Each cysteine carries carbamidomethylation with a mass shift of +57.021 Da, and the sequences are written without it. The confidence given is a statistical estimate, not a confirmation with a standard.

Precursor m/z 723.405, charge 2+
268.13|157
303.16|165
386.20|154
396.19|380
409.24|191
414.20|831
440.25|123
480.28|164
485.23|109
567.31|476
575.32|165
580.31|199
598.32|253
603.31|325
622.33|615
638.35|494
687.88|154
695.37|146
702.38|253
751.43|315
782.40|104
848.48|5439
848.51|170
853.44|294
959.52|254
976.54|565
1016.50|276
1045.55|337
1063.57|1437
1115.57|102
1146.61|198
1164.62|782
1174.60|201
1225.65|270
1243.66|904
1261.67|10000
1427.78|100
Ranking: {"ALPTSQPLASAYVK": "99%"}
PTMs: none
Calculated mass: 1444.7926 Da
Backbone bonds with an ion: 11 of 13
Neutral mass: 1444.795 Da
Fragment annotation: {"1261.67": "y12", "848.48": "y8", "1063.57": "y10", "1243.66": "y12-H2O", "414.20": "PTSQ internal", "1164.62": "y11", "622.33": "y12-H2O++", "976.54": "y9", "638.35": "y6", "567.31": "y5", "603.31": "PLASAY internal", "751.43": "y7", "959.52": "y9-NH3", "598.32": "b6", "580.31": "b6-H2O", "1146.61": "y11-H2O", "409.24": "y3", "480.28": "y4", "687.88": "y13++", "695.37": "b7", "440.25": "PLASA internal"}

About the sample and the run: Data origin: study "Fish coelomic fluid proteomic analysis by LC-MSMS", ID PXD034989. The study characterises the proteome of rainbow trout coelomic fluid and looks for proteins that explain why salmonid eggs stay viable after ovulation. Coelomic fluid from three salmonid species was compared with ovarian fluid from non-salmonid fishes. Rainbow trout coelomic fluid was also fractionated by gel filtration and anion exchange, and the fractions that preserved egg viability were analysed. Proteins were cut into peptides with trypsin. The instrument was timsTOF Pro.